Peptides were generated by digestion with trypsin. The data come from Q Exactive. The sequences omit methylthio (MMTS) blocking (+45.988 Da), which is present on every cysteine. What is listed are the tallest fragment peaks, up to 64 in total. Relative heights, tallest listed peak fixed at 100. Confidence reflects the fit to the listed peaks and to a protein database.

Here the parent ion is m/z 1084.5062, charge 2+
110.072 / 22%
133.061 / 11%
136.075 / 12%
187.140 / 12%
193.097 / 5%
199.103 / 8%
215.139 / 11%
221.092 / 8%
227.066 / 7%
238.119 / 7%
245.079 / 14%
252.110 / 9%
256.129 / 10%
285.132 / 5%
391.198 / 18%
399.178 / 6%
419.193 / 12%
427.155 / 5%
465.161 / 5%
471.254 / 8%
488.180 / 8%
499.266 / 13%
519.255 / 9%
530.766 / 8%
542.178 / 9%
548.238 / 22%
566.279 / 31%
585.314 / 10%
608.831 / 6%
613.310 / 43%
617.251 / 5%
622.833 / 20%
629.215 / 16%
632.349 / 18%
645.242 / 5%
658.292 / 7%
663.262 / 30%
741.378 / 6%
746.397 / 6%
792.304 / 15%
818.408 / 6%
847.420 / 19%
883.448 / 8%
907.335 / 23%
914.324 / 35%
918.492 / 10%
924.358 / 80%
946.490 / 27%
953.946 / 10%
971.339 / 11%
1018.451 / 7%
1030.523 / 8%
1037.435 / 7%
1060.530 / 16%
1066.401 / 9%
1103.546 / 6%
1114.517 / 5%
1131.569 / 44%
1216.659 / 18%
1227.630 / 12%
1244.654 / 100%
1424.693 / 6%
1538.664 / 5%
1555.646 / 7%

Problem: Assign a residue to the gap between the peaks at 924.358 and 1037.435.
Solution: The spacing of 113.077 matches leucine or isoleucine (L/I), whose residue mass is 113.084.

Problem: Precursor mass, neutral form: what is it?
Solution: The calculation (m/z − 1.00728) × 2 returns 2166.998 Da.

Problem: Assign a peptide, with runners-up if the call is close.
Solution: TLFHNPHVNALPTGYEDEN (confidence 99%)

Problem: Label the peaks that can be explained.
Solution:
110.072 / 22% [immonium H]
133.061 / 11% [y1+]
136.075 / 12% [immonium Y]
187.140 / 12% [?]
193.097 / 5% [int(GY-CO)]
199.103 / 8% [?]
215.139 / 11% [b2+]
221.092 / 8% [int(GY)]
227.066 / 7% [?]
238.119 / 7% [int(PTG-H2O)]
245.079 / 14% [y2-NH3+]
252.110 / 9% [int(HN)]
256.129 / 10% [int(PTG)]
285.132 / 5% [int(FH)]
391.198 / 18% [?]
399.178 / 6% [int(FHN)]
419.193 / 12% [int(PTGY)]
427.155 / 5% [?]
465.161 / 5% [int(GYED)]
471.254 / 8% [?]
488.180 / 8% [?]
499.266 / 13% [b4+]
519.255 / 9% [?]
530.766 / 8% [b9++]
542.178 / 9% [?]
548.238 / 22% [int(PTGYE)]
566.279 / 31% [?]
585.314 / 10% [a5+]
608.831 / 6% [?]
613.310 / 43% [b5+]
617.251 / 5% [?]
622.833 / 20% [b11++]
629.215 / 16% [?]
632.349 / 18% [int(PHVNAL)]
645.242 / 5% [?]
658.292 / 7% [?]
663.262 / 30% [int(PTGYED)]
741.378 / 6% [?]
746.397 / 6% [?]
792.304 / 15% [?]
818.408 / 6% [?]
847.420 / 19% [b7+]
883.448 / 8% [?]
907.335 / 23% [y8-NH3+]
914.324 / 35% [?]
918.492 / 10% [a8+]
924.358 / 80% [y8+]
946.490 / 27% [b8+]
953.946 / 10% [?]
971.339 / 11% [?]
1018.451 / 7% [?]
1030.523 / 8% [?]
1037.435 / 7% [y9+]
1060.530 / 16% [b9+]
1066.401 / 9% [?]
1103.546 / 6% [?]
1114.517 / 5% [?]
1131.569 / 44% [b10+]
1216.659 / 18% [a11+]
1227.630 / 12% [b11-NH3+]
1244.654 / 100% [b11+]
1424.693 / 6% [?]
1538.664 / 5% [y14-NH3+]
1555.646 / 7% [?]